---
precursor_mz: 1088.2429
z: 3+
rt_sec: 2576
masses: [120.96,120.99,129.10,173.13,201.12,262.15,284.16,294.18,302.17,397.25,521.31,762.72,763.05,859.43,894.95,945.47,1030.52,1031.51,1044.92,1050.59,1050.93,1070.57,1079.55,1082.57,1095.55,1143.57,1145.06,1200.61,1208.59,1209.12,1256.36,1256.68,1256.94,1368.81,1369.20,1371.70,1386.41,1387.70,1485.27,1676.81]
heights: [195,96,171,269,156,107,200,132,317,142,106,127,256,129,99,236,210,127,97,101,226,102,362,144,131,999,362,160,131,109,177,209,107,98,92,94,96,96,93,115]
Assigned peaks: y(2) at 294.18; y(5) at 521.31; b(21)++ at 1208.59; b(24)++ at 1371.70; b(27)++ at 1485.27; y(1)-H2O at 129.10; p-NH3+++ at 1082.57
Potential peptides:
#1 RVALLENGVLEEYTIEREGEDNIVGGIFK (prob. 0.60)
#2 anything else (prob. 0.40)

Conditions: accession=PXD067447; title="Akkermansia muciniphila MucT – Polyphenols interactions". The sample derives from Akkermansia muciniphila ATCC BAA-835. Sample details: strain: MucT (ATCC BAA-835); material: cells; medium: basal medium; treatment: vehicle control; time: 21 h. Digestion of the proteins employed trypsin. The instrument was Orbitrap Exploris 480, and the fragmentation method was HCD.